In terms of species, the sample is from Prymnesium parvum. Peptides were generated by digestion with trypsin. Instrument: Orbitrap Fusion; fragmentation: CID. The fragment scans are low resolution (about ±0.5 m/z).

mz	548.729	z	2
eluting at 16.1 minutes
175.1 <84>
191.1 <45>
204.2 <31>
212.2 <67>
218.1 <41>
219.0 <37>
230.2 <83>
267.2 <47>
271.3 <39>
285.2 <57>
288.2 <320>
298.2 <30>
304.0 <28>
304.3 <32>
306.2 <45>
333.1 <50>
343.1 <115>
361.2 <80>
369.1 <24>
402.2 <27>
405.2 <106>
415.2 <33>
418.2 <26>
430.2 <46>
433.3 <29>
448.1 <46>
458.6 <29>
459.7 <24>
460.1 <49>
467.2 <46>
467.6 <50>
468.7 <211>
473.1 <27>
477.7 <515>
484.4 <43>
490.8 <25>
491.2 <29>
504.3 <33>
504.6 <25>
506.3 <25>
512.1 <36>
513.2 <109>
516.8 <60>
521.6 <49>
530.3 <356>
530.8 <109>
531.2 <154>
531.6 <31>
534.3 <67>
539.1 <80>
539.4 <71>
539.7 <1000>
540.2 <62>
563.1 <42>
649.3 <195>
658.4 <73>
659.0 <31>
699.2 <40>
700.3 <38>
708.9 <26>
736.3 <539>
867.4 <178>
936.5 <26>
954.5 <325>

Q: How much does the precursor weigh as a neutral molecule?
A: (m/z − 1.00728) × 2 = 1095.443 Da.

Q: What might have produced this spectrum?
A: AASMSDETER 99%

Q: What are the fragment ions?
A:
175.1: y1
212.2: b3-H2O
230.2: b3
343.1: b4-H2O
361.2: b4
405.2: y3
430.2: b5-H2O
448.1: b5
468.7: y8-H2O 2+
477.7: y8 2+
513.2: y9 2+
534.3: y4
539.7: precursor-H2O 2+
649.3: y5
736.3: y6
867.4: y7
936.5: y8-H2O
954.5: y8

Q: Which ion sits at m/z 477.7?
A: m/z 477.7 is labelled y8 2+, which refers to the last 8 residues (SMSDETER), charge 2+.

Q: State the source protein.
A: leucine--tRNA ligase (AB1Y20_018897, A0AB34JT32), residues 767 to 776.

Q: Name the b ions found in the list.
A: b3, b4 and b5.

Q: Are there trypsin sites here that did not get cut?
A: It has none.